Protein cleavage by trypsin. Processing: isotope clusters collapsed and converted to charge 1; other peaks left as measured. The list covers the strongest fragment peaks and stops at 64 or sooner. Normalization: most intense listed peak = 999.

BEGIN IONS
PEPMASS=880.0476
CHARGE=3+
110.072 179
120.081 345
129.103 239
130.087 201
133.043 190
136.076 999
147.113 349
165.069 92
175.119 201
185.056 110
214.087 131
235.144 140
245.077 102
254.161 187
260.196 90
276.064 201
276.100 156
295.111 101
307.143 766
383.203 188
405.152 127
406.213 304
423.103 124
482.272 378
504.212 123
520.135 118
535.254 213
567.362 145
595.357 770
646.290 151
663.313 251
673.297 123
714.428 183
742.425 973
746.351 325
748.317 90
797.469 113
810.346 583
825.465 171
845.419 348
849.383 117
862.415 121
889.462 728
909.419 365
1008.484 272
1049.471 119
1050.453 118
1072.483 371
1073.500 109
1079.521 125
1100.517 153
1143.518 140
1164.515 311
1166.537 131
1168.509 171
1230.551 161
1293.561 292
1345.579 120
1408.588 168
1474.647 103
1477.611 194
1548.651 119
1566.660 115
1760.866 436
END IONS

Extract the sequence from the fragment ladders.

Taking the precursor at m/z 880.0476 with its charge of 3+, we get a neutral mass of 2637.121 Da.

In the y series, reading runs from the C-terminus and begins at water plus a proton (19.018):
y1 147.113: +128.095 = K
y2 307.143: +160.030 = C(+57.02)
y3 406.213: +99.070 = V
y4 535.254: +129.041 = E
y5 663.313: +128.059 = Q
y6 810.346: +147.033 = M(+15.99)
y7 909.419: +99.073 = V
y8 1072.483: +163.064 = Y
y9 1143.518: +71.035 = A
y10 1230.551: +87.033 = S
y11 1345.579: +115.028 = D
What remains between the final y ion and the whole peptide (MH+)? 1292.55 = unidentified residues

b ions read from the N-terminal end; the starting point is a proton (1.007):
b2 254.161: +253.154 = maybe P + R; order not shown
b3 383.203: +129.042 = E
b4 482.272: +99.069 = V
b5 595.357: +113.085 = L/I
b6 742.425: +147.068 = F
b7 889.462: +147.037 = M(+15.99)
b9 1164.515: +275.053 = maybe C(+57.02) + D; order not shown
b10 1293.561: +129.046 = E
b11 1408.588: +115.027 = D
b13 1566.660: +158.072 = maybe A + S, or G + T; order not shown

Combined: [253.154]EVLFM(+15.99)[275.053]EDSAYVM(+15.99)QEVC(+57.02)K. These steps give only the mass of each gap. Read L as L or I.

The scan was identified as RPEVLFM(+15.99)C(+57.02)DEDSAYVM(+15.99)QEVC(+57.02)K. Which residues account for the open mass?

253.154 = RP (calculated 253.154)
275.053 = C(+57.02)D (calculated 275.058)
The whole peptide comes to 2637.122 Da, against 2637.121 measured.

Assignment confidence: 0.99
Interpreted peaks:
* 120.081 = imm(F)
* 129.103 = y1-H2O
* 130.087 = y1-NH3
* 133.043 = imm(C(cam))
* 136.076 = imm(Y)
* 147.113 = y1
* 245.077 = int(DE)
* 254.161 = b2
* 276.064 = int(C(+57.02)D)
* 276.100 = int(M(+15.99)Q)
* 295.111 = int(FM(+15.99))
* 307.143 = y2
* 383.203 = b3
* 406.213 = y3
* 423.103 = int(M(+15.99)C(+57.02)D)
* 482.272 = b4
* 504.212 = int(VM(+15.99)QE)
* 520.135 = int(C(+57.02)DED)
* 535.254 = y4
* 567.362 = a5
* 595.357 = b5
* 646.290 = y5-NH3
* 663.313 = y5
* 673.297 = y11++
* 714.428 = a6
* 742.425 = b6
* 746.351 = y6-CH4SO
* 748.317 = b12++
* 810.346 = y6
* 825.465 = b7-CH4SO
* 845.419 = y7-CH4SO
* 889.462 = b7
* 909.419 = y7
* 1008.484 = y8-CH4SO
* 1072.483 = y8
* 1079.521 = y9-CH4SO
* 1100.517 = b9-CH4SO
* 1143.518 = y9
* 1164.515 = b9
* 1230.551 = y10
* 1293.561 = b10
* 1345.579 = y11
* 1408.588 = b11
* 1477.611 = b12-H2O
* 1548.651 = b13-H2O
* 1566.660 = b13